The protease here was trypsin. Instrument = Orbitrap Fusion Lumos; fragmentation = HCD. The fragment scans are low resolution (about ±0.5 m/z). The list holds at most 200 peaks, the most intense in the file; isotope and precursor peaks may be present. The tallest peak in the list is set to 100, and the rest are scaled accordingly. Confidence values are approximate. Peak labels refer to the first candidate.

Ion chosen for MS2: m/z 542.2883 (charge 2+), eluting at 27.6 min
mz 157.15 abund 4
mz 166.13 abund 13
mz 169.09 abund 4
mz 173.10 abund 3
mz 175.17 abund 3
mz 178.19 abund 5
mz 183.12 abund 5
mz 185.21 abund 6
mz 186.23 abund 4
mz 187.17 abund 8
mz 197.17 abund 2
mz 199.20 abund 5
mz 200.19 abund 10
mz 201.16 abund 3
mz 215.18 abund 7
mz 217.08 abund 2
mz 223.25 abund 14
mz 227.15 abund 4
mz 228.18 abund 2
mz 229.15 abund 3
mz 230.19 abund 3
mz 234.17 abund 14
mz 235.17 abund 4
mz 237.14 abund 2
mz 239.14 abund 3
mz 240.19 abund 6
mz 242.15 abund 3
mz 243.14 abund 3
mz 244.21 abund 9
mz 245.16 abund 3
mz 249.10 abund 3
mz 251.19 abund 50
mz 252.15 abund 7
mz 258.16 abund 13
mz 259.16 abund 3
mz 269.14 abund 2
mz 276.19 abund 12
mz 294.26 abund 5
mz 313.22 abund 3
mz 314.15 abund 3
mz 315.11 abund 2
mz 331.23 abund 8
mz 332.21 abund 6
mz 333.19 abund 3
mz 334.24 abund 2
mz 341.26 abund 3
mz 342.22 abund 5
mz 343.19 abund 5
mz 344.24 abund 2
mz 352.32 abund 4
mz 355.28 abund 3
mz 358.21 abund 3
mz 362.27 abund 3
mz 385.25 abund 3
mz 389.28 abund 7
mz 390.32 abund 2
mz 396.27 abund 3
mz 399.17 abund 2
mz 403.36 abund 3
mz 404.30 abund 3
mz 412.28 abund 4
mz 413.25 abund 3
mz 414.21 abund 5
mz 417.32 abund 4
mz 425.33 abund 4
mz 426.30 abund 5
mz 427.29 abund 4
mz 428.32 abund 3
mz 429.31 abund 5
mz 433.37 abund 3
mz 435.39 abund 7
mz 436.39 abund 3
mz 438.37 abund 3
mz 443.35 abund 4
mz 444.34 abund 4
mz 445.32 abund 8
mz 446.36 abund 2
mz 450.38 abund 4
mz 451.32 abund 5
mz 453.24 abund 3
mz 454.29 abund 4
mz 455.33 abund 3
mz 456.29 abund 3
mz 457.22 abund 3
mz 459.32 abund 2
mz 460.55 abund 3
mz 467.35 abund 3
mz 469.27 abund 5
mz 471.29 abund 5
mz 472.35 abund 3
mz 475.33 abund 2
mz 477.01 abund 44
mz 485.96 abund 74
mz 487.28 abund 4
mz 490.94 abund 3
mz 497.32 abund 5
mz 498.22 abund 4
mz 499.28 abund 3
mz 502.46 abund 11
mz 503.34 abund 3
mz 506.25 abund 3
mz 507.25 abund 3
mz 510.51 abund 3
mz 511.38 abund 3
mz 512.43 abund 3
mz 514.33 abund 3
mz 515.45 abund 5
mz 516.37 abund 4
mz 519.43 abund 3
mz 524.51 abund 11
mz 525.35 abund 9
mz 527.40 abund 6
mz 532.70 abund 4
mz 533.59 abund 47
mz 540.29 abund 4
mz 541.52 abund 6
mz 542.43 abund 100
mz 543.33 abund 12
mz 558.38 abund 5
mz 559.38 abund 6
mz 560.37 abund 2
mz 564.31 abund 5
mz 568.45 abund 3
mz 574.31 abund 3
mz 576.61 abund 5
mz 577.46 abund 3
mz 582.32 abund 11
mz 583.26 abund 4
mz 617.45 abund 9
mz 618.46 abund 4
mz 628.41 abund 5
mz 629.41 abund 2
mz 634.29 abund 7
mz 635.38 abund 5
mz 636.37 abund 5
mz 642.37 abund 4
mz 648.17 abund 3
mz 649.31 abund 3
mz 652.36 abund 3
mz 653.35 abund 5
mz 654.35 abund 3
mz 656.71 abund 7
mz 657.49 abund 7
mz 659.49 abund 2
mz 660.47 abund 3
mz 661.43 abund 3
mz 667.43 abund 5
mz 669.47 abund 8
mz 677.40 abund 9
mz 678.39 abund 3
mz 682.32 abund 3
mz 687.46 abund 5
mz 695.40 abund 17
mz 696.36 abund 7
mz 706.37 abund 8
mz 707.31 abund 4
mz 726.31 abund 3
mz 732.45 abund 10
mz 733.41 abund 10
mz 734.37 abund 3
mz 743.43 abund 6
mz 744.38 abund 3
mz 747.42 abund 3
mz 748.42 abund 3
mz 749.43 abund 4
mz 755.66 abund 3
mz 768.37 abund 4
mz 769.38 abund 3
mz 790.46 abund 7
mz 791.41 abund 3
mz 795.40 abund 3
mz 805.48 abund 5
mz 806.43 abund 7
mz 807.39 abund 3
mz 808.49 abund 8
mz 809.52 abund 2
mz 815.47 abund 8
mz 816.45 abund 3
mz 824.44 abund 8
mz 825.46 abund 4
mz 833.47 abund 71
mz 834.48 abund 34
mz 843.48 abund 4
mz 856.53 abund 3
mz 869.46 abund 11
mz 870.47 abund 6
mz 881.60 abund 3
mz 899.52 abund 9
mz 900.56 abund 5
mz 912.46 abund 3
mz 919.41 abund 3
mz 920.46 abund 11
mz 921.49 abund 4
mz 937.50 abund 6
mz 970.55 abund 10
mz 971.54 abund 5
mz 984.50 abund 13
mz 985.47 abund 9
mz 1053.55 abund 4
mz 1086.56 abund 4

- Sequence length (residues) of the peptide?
  9 residues.

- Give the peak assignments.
  223.25 (a2); 234.17 (b4^2 or b2-NH3); 251.19 (b2); 258.16 (y2-H2O); 276.19 (y2); 352.32 (b3); 389.28 (y3); 390.32 (y3 13C); 467.35 (b4); 477.01 (y8-H2O^2); 485.96 (y8^2); 502.46 (y4); 503.34 (y4 13C); 533.59 (precursor-H2O^2); 564.31 (b5-H2O); 582.32 (b5); 583.26 (b5 13C); 617.45 (y5); 618.46 (y5 13C); 677.40 (b6-H2O); 678.39 (b6-H2O 13C); 695.40 (b6); 696.36 (b6 13C); 732.45 (y6); 790.46 (b7-H2O); 791.41 (b7-H2O 13C); 808.49 (b7); 809.52 (b7 13C); 815.47 (y7-H2O); 833.47 (y7); 834.48 (y7 13C); 937.50 (b8); 970.55 (y8); 971.54 (y8 13C)

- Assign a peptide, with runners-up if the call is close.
  LHTDDLLEK
Match confidence: very high, 99%

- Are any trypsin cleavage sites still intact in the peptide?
  No missed sites.

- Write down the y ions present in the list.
  y2, y3, y4, y5, y6, y7 and y8.

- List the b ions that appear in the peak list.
  b2, b3, b4, b5, b6, b7 and b8.

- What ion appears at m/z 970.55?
  m/z 970.55 corresponds to y8, i.e. the last 8 residues (HTDDLLEK), charge 1+.